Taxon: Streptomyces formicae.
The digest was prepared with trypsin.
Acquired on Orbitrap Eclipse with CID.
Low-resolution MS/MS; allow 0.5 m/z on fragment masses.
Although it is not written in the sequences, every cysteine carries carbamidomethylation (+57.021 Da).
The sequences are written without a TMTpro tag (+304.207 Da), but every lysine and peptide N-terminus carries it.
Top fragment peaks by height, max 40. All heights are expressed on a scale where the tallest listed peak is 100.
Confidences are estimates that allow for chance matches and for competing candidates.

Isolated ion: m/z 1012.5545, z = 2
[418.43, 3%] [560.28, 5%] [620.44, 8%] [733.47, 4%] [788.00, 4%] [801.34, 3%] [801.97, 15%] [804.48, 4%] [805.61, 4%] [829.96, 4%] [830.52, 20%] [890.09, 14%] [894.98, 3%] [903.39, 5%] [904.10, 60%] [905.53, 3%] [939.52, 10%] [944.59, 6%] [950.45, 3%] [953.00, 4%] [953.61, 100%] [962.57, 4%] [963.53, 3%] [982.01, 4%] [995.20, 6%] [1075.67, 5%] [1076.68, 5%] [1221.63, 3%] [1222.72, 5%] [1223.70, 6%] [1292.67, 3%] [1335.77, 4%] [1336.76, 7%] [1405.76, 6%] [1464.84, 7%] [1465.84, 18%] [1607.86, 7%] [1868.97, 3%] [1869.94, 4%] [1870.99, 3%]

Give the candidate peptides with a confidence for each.
ISDIATGLFLEHGFVT
Confidence in the match: 99%

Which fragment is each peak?
418.43 = b1 | 560.28 = y5 | 620.44 = b3 | 733.47 = b4 | 804.48 = b5 | 829.96 = b13^2+ | 905.53 = b6 | 944.59 = b7-H2O | 953.00 = b15^2+ | 962.57 = b7 | 963.53 = b7 isotope | 1075.67 = b8 | 1222.72 = b9 | 1335.77 = b10 | 1464.84 = b11

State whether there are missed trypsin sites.
No site was missed.

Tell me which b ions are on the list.
b1, b3, b4, b5, b6, b7, b8, b9, b10, b11, b13 and b15.

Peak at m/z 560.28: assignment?
What appears at m/z 560.28 is y5, namely the last 5 residues (HGFVT), charge 1+.